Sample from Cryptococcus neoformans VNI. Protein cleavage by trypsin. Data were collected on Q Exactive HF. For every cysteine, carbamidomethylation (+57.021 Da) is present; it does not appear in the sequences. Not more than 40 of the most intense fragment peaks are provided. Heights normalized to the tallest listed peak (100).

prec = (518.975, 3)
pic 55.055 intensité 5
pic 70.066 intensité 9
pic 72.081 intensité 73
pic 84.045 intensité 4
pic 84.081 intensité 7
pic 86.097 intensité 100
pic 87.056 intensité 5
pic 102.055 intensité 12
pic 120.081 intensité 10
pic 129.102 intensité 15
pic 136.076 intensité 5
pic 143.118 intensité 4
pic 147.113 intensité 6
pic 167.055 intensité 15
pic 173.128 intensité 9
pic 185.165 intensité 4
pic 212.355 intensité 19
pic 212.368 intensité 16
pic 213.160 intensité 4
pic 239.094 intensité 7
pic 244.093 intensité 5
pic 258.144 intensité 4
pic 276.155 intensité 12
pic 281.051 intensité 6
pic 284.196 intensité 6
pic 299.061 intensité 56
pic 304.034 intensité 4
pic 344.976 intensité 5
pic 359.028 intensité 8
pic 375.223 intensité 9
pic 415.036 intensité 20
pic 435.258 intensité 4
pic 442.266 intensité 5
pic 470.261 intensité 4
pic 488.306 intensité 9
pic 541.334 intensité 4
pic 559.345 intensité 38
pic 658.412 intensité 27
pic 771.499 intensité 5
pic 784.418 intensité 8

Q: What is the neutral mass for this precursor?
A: 1553.903 Da; that is (m/z − 1.00728) times 3.

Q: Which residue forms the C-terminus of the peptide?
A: It is lysine (K).

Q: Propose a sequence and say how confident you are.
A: VKDVVNELVALVEK (secure)

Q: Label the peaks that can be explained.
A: [(72.081, "immonium V"), (84.045, "immonium E-H2O"), (84.081, "immonium K-NH3"), (86.097, "immonium L/I"), (87.056, "immonium N"), (102.055, "immonium E"), (129.102, "y1-H2O"), (147.113, "y1"), (185.165, "int(LV-CO)"), (213.160, "int(LV)"), (244.093, "int(NE)"), (258.144, "y2-H2O"), (276.155, "y2"), (284.196, "int(LVA)"), (375.223, "y3"), (442.266, "b4"), (488.306, "y4"), (541.334, "b5"), (559.345, "y5"), (658.412, "y6"), (771.499, "y7"), (784.418, "b7")]

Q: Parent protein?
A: Low temperature-responsive protein (CNAG_03185, J9VPN7), residues 184 to 197.